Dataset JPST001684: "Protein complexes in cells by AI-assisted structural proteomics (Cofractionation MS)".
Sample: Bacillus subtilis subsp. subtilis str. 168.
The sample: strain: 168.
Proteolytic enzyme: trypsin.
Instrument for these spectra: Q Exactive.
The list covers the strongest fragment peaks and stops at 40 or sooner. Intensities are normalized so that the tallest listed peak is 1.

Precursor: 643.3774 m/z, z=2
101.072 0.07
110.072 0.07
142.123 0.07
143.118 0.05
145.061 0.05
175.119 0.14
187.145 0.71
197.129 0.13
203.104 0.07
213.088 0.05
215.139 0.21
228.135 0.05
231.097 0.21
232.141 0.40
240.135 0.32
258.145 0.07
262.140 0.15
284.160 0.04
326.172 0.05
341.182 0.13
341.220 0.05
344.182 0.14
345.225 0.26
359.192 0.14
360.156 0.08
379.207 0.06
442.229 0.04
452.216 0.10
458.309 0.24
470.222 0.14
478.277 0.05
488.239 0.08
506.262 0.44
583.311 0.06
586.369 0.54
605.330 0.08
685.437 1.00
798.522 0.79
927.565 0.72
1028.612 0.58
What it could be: {"GSLTEIVQIIGR": "99%"}
PTMs: none
Formula: C56H100N16O18
Error: +0.1 ppm
Matched intensity: 86%
Bonds covered: 10 of 11
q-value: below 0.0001
Protein: Putative ATP-dependent helicase YeeB (yeeB, O34469)
Protein positions: 358-369
Order not shown by the fragments: G1-S2
Assignments: imm. Q 101.072, b2 145.061, y1 175.119, internal LT-28 187.145, internal LT-18 197.129, internal TE-28 203.104, internal TE-18 213.088, internal LT 215.139, internal VQ 228.135, internal TE 231.097, y2 232.141, b3-18 240.135, b3 258.145, internal LTE-18 326.172, b4-18 341.182, internal IVQ 341.220, internal LTE 344.182, y3 345.225, b4 359.192, y4 458.309, b5-18 470.222, b5 488.239, b6-18 583.311, y5 586.369, y6 685.437, y7 798.522, y8 927.565, y9 1028.612